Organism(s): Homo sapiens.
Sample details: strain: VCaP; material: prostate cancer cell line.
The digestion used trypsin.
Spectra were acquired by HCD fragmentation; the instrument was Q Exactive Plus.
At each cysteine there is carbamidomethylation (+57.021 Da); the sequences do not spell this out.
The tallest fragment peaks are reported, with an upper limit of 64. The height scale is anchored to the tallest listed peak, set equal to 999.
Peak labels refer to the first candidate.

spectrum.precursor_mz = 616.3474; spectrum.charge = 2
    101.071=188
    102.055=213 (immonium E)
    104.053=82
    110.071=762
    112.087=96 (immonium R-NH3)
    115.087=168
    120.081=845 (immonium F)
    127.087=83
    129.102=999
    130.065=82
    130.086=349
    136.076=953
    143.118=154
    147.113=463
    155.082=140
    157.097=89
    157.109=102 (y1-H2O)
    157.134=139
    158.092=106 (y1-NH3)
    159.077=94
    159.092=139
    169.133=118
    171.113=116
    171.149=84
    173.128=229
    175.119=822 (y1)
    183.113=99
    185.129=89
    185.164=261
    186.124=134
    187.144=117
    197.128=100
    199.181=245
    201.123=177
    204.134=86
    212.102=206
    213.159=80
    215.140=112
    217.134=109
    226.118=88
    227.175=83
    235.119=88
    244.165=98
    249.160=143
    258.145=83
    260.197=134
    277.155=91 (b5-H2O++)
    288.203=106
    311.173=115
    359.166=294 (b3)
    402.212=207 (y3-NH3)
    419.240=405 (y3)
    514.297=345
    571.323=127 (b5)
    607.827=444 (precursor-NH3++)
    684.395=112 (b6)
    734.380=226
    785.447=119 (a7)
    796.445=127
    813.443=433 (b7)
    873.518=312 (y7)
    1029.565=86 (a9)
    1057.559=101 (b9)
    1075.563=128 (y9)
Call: RSDVLLEPFR (99%)
PTMs: none
Cleavages seen: 6 of 9
Protein match: Alpha-methylacyl-CoA racemase (AMACR, Q9UHK6)
Precursor neutral mass: 1230.680 Da